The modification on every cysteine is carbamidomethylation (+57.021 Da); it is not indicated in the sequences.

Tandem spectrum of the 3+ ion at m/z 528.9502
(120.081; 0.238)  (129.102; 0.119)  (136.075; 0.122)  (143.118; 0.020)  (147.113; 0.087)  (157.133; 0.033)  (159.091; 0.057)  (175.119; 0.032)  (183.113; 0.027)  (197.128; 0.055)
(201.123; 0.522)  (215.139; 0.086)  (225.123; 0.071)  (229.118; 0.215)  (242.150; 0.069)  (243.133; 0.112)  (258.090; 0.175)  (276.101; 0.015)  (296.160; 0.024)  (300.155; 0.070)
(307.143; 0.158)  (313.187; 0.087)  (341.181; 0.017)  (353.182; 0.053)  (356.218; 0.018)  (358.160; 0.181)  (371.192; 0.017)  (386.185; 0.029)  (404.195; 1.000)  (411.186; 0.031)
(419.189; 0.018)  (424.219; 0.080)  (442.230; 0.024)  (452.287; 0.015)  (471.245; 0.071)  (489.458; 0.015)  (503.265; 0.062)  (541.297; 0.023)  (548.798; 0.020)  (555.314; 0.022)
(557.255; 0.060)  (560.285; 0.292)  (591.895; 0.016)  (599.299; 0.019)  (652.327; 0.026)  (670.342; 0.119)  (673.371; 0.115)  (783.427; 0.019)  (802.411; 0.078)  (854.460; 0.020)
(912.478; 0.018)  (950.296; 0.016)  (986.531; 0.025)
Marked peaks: 147.113 -> y1+; 307.143 -> y2+; 404.195 -> y3+; 503.265 -> y4+; 560.285 -> y5+; 673.371 -> y6+; 802.411 -> y7+; 986.531 -> y9+; 229.118 -> b2+; 358.160 -> b3+; 471.245 -> b4+; 599.299 -> b5+; 670.342 -> b6+; 783.427 -> b7+; 129.102 -> y1-H2O+; 386.185 -> y3-H2O+; 548.798 -> y10-H2O++; 652.327 -> b6-H2O+; 201.123 -> a2+; 197.128 -> internal-VP; 215.139 -> internal-LE-CO; 225.123 -> internal-LE-H2O; 242.150 -> internal-IQ; 243.133 -> internal-LE; 258.090 -> internal-PC; 300.155 -> internal-ELG; 313.187 -> internal-IQA; 353.182 -> internal-EIQ-H2O; 356.218 -> internal-LEI; 371.192 -> internal-EIQ; 442.230 -> internal-EIQA
Proposed peptide: DLEIQALELGVPCK - 99%
Mods: only the fixed ones | Theoretical neutral mass: 1583.8229 Da | Bonds covered: 12 of 13

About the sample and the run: Peptides were produced with trypsin as the protease. The spectra were recorded on Q Exactive HF.